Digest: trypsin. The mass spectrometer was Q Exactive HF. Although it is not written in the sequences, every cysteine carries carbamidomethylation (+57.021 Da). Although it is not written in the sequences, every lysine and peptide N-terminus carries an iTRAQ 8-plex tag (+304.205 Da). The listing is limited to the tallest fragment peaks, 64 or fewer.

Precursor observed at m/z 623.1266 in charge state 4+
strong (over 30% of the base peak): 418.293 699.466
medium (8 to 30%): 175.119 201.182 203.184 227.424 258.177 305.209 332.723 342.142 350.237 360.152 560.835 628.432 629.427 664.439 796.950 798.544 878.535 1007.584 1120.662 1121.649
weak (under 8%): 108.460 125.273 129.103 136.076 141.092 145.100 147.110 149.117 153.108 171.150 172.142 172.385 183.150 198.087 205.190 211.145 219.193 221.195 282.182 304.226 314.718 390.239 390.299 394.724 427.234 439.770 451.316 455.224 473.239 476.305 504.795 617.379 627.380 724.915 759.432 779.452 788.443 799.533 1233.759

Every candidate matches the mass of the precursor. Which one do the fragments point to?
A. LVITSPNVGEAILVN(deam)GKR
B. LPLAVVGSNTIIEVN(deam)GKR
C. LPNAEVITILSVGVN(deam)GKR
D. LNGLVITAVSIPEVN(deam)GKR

Answer: B

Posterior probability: 99%
Assignments: 175.119: y1, 183.150: internal-PL-CO, 211.145: internal-PL, 282.182: internal-PLA, 332.723: y3++, 360.152: internal-GSNT, 390.239: y4++, 390.299: a1, 418.293: b1, 439.770: y5++, 560.835: y7++, 617.379: y8++, 628.432: b3, 664.439: y3, 699.466: b4, 724.915: y10++, 759.432: y11-H2O++, 788.443: y12-NH3++, 796.950: y12++, 798.544: b5, 878.535: y5, 1007.584: y6, 1120.662: y7, 1233.759: y8